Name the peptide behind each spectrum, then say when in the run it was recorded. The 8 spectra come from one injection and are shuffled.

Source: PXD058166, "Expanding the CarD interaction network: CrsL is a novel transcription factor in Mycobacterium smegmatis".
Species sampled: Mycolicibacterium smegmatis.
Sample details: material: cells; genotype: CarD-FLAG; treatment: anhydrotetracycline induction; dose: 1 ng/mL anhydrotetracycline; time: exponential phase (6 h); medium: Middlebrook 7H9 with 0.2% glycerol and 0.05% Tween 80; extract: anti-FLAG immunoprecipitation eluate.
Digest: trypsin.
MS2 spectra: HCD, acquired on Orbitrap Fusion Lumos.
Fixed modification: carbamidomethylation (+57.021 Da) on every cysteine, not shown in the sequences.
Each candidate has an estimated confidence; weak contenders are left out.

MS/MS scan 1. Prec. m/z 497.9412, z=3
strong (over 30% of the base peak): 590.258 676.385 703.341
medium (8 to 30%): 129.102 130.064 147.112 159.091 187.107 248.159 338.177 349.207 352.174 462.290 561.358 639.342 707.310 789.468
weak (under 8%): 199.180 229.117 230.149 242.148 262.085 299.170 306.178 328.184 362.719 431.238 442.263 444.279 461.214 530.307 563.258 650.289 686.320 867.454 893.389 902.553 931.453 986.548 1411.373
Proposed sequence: M[Oxidation]NKAELIDVLTTK [almost certain]
Ion assignments: 147.112 (y1 +K), 248.159 (y2 +T), 349.207 (y3 +T), 462.290 (y4 +L), 561.358 (y5 +V), 676.385 (y6 +D), 789.468 (y7 +I), 902.553 (y8 +L), 262.085 (b2 +M[Oxidation]N), 461.214 (b4 +KA), 590.258 (b5 +E), 703.341 (b6 +L), 352.174 (b6^2+), 931.453 (b8 +ID), 129.102 (y1-H2O), 230.149 (y2-H2O), 444.279 (y4-H2O), 639.342 (b6-CH4SO), 686.320 (b6-NH3), 867.454 (b8-CH4SO), 229.117 (int(ID)), 328.184 (int(IDV)), 442.263 (int(KAEL))
Probable co-eluting peptide: LQGIVSWGSGCAQK, 3+, precursor 497.59. Ions: 242.148 (b2), 299.170 (b3), 563.258 (y5), 650.289 (y6), 707.310 (y7), 893.389 (y8)
Recorded at 38.6 min

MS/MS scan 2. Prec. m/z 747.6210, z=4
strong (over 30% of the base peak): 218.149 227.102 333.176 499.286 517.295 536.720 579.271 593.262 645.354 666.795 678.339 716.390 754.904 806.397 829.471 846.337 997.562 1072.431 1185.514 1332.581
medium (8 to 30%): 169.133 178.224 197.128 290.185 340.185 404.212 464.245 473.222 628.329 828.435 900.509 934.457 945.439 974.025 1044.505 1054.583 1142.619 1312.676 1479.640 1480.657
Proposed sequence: AVCRDEDPELFFPVGNSGPALAQIADAK [almost certain]
Ion assignments: 218.149 (y2 +AK), 333.176 (y3 +D), 404.212 (y4 +A), 517.295 (y5 +I), 645.354 (y6 +Q), 716.390 (y7 +A), 829.471 (y8 +L), 900.509 (y9 +A), 997.562 (y10 +P), 499.286 (y10^2+), 1054.583 (y11 +G), 628.329 (y13^2+ +NS), 1312.676 (y14 +G), 754.904 (y16^2+ +PV), 828.435 (y17^2+ +F), 846.337 (b7), 1072.431 (b9 +PE), 536.720 (b9^2+), 1185.514 (b10 +L), 593.262 (b10^2+), 1332.581 (b11 +F), 666.795 (b11^2+), 1479.640 (b12 +F), 169.133 (int(PV-CO)), 197.128 (int(PV)), 227.102 (int(PE)), 340.185 (int(PEL))
Recorded at 59.4 min

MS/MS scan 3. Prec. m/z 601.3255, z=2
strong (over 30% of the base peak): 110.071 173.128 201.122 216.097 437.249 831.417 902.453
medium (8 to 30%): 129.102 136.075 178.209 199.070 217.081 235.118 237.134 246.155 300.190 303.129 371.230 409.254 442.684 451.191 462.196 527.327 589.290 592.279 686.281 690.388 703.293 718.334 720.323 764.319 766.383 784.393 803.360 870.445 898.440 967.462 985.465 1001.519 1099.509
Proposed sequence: SLVAIEDLDAR [almost certain]
Ion assignments: 246.155 (y2 +AR), 589.290 (y5 +DLD), 718.334 (y6 +E), 831.417 (y7 +I), 902.453 (y8 +A), 1001.519 (y9 +V), 201.122 (b2 +SL), 300.190 (b3 +V), 371.230 (b4 +A), 173.128 (a2)
Recorded at 44.6 min

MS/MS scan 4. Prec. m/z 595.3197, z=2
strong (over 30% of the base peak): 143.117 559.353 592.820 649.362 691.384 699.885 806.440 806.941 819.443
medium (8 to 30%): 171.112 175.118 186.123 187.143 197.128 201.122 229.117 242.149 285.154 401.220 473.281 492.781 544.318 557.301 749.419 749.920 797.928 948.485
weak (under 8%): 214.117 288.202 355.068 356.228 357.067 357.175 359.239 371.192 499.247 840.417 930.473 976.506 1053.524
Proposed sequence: AAVEQFANALR [almost certain]
Ion assignments: 175.118 (y1 +R), 288.202 (y2 +L), 359.239 (y3 +A), 473.281 (y4 +N), 544.318 (y5 +A), 691.384 (y6 +F), 819.443 (y7 +Q), 948.485 (y8 +E), 242.149 (b3 +AAV), 371.192 (b4 +E), 499.247 (b5 +Q), 930.473 (y8-H2O), 357.175 (int(VEQ))
Recorded at 39.1 min

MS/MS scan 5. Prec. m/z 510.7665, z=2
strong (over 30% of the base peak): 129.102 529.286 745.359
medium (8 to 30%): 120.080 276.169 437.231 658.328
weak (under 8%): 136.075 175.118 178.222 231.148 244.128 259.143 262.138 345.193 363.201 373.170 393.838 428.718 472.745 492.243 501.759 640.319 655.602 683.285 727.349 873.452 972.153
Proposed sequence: FKSEPWAR [almost certain]
Ion assignments: 175.118 (y1 +R), 529.286 (y4 +PWA), 658.328 (y5 +E), 745.359 (y6 +S), 873.452 (y7 +K), 437.231 (y7^2+), 276.169 (b2 +FK), 363.201 (b3 +S), 492.243 (b4 +E), 640.319 (y5-H2O), 727.349 (y6-H2O), 428.718 (y7-NH3^2+), 259.143 (b2-NH3), 345.193 (b3-H2O), 501.759 (p-H2O^2+), 120.080 (F immonium)
Recorded at 20.3 min

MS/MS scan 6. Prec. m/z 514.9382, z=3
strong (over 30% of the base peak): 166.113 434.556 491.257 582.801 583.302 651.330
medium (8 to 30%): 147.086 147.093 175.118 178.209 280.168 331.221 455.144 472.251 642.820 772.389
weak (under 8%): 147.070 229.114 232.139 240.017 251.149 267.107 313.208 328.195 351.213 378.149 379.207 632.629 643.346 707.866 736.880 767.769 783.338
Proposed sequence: AGLHEFVTELDRR [almost certain]
Ion assignments: 175.118 (y1 +R), 331.221 (y2 +R), 166.113 (y2^2+), 280.168 (y4^2+ +LD), 582.801 (y9^2+), 651.330 (y10^2+ +H), 434.556 (y10^3+), 707.866 (y11^2+ +L), 472.251 (y11^3+), 491.257 (y12^3+ +G), 379.207 (b4), 313.208 (y2-H2O), 772.389 (y6-NH3), 642.820 (y10-NH3^2+), 351.213 (a4), 583.302 (y9^2+ iso1)
Recorded at 34.0 min

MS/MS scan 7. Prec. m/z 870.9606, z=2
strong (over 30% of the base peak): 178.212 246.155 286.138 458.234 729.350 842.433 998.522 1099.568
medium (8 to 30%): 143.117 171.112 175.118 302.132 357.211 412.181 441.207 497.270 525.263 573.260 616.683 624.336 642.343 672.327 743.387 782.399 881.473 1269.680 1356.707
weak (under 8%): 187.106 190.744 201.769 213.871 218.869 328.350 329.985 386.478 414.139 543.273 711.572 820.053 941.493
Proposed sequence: GLDVSGLTGVIGVDPDAR [almost certain]
Ion assignments: 175.118 (y1 +R), 246.155 (y2 +A), 458.234 (y4 +PD), 573.260 (y5 +D), 672.327 (y6 +V), 729.350 (y7 +G), 842.433 (y8 +I), 941.493 (y9 +V), 998.522 (y10 +G), 1099.568 (y11 +T), 1269.680 (y13 +GL), 1356.707 (y14 +S), 171.112 (b2 +GL), 286.138 (b3 +D), 642.343 (b7), 743.387 (b8 +T), 441.207 (y4-NH3), 624.336 (b7-H2O), 782.399 (b9-H2O), 881.473 (b10-H2O), 143.117 (a2), 187.106 (int(VS)), 302.132 (int(DVS)), 357.211 (int(VSGL))
Recorded at 60.4 min

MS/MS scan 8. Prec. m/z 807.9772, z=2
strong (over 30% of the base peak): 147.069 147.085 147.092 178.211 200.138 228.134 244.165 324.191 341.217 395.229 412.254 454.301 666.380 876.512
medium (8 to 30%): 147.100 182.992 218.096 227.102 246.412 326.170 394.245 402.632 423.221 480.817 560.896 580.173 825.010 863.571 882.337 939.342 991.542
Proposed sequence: QVLAVLDPIPDPLPK [almost certain]
Ion assignments: 244.165 (y2 +PK), 454.301 (y4 +PL), 666.380 (y6 +PD), 876.512 (y8 +PI), 991.542 (y9 +D), 228.134 (b2 +QV), 341.217 (b3 +L), 412.254 (b4 +A), 324.191 (b3-NH3), 394.245 (b4-H2O), 395.229 (b4-NH3), 200.138 (a2), 326.170 (int(LDP)), 423.221 (int(DPIP))
Recorded at 63.1 min